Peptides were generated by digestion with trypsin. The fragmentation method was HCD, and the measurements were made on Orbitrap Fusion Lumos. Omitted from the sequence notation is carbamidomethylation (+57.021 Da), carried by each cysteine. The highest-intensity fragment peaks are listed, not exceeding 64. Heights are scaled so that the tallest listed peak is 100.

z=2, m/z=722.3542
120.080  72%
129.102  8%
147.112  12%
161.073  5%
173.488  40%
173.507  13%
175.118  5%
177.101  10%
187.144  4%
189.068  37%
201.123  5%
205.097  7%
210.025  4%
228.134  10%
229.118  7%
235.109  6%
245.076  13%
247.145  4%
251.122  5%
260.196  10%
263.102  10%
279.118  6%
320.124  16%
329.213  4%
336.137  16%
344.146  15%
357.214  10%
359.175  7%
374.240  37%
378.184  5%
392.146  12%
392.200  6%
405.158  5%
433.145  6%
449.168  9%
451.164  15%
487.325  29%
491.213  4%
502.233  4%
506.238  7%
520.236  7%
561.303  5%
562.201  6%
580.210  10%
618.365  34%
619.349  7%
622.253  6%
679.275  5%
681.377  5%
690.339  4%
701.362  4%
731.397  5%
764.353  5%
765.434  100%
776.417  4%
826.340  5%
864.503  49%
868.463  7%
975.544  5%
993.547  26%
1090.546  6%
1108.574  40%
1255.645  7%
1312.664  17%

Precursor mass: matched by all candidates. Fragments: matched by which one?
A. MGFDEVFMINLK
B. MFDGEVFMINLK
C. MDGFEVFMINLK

Final answer: A, MGFDEVFMINLK. Matched fragment ions of the b and y series: 17 for A, 14 for B and 13 for C.

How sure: confident
Assignments:
immonium F: 120.08
y1-H2O: 129.10
y1: 147.11
a2: 161.07
internal GF-CO: 177.10
b2: 189.07
internal EV-CO: 201.12
internal GF: 205.10
internal IN: 228.13
internal EV: 229.12
internal FD-CO: 235.11
internal DE: 245.08
internal VF: 247.15
internal FM-CO: 251.12
y2: 260.20
internal FD: 263.10
internal FM: 279.12
internal GFD: 320.12
b3: 336.14
internal DEV: 344.15
y3-NH3: 357.21
internal MIN: 359.18
y3: 374.24
internal VFM: 378.18
internal FDE: 392.15
internal FMI: 392.20
internal GFDE: 449.17
b4: 451.16
y4: 487.33
internal FDEV: 491.21
b5-H2O: 562.20
b5: 580.21
y5: 618.37
b6: 679.28
y6: 765.43
b7: 826.34
y7: 864.50
y8-H2O: 975.54
y8: 993.55
y9-H2O: 1090.55
y9: 1108.57
y10: 1255.65
y11: 1312.66